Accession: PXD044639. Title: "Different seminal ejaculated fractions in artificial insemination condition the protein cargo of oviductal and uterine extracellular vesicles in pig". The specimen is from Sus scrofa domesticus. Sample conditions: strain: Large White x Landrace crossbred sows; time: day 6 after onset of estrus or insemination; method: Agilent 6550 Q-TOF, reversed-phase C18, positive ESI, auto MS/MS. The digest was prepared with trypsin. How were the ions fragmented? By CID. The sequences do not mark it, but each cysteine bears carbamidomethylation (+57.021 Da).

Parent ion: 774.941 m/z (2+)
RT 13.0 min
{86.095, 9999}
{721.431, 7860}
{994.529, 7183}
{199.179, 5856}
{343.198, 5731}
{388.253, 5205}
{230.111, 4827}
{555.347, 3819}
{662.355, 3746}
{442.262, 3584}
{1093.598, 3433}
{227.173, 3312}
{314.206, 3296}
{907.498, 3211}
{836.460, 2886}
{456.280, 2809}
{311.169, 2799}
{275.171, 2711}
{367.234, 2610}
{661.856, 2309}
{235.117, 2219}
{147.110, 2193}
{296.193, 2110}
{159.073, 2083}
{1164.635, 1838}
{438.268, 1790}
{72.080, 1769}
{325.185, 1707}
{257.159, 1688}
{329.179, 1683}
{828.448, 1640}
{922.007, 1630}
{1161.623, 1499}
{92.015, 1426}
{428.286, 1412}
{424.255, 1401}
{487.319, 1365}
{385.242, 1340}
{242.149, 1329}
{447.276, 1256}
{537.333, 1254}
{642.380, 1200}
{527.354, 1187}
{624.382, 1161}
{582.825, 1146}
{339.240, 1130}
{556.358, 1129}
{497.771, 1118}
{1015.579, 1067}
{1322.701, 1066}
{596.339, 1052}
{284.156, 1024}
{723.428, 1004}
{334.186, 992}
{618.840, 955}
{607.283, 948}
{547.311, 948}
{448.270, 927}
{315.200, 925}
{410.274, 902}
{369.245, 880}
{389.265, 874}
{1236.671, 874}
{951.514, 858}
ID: LLSAAVSADPHVIQK [secure]
Chemical formula: C69H117N19O21 | Calculated mass: 1547.8671 Da | Share of listed intensity explained: 76% | Bond coverage: 13 of 14 | Neutral mass: 1547.867 Da
Peak labels:
{86.095, 9999} [immonium L/I]
{721.431, 7860} [y_6+]
{994.529, 7183} [y_9+]
{199.179, 5856} [a_2+]
{343.198, 5731} [int LSAA]
{388.253, 5205} [y_3+]
{230.111, 4827} [int SAA]
{555.347, 3819} [b_6+]
{662.355, 3746} [n/a]
{442.262, 3584} [n/a]
{1093.598, 3433} [y_10+]
{227.173, 3312} [b_2+]
{314.206, 3296} [b_3+]
{907.498, 3211} [y_8+]
{836.460, 2886} [y_7+]
{456.280, 2809} [b_5+]
{311.169, 2799} [n/a]
{275.171, 2711} [y_2+]
{367.234, 2610} [b_4-H2O+]
{661.856, 2309} [y_13++]
{235.117, 2219} [int PH]
{147.110, 2193} [y_1+]
{296.193, 2110} [b_3-H2O+]
{159.073, 2083} [n/a]
{1164.635, 1838} [y_11+]
{438.268, 1790} [b_5-H2O+]
{72.080, 1769} [immonium V]
{325.185, 1707} [n/a]
{257.159, 1688} [y_2-H2O+]
{329.179, 1683} [int SAAV]
{828.448, 1640} [b_9+]
{922.007, 1630} [n/a]
{1161.623, 1499} [b_12+]
{92.015, 1426} [n/a]
{428.286, 1412} [a_5+]
{424.255, 1401} [n/a]
{487.319, 1365} [y_4+]
{385.242, 1340} [b_4+]
{242.149, 1329} [int IQ]
{447.276, 1256} [n/a]
{537.333, 1254} [b_6-H2O+]
{642.380, 1200} [b_7+]
{527.354, 1187} [a_6+]
{624.382, 1161} [y_5+]
{582.825, 1146} [y_11++]
{339.240, 1130} [n/a]
{556.358, 1129} [n/a]
{497.771, 1118} [y_9++]
{1015.579, 1067} [n/a]
{1322.701, 1066} [y_13+]
{596.339, 1052} [n/a]
{284.156, 1024} [n/a]
{723.428, 1004} [n/a]
{334.186, 992} [int PHV]
{618.840, 955} [n/a]
{607.283, 948} [n/a]
{547.311, 948} [n/a]
{448.270, 927} [n/a]
{315.200, 925} [n/a]
{410.274, 902} [n/a]
{369.245, 880} [n/a]
{389.265, 874} [n/a]
{1236.671, 874} [n/a]
{951.514, 858} [n/a]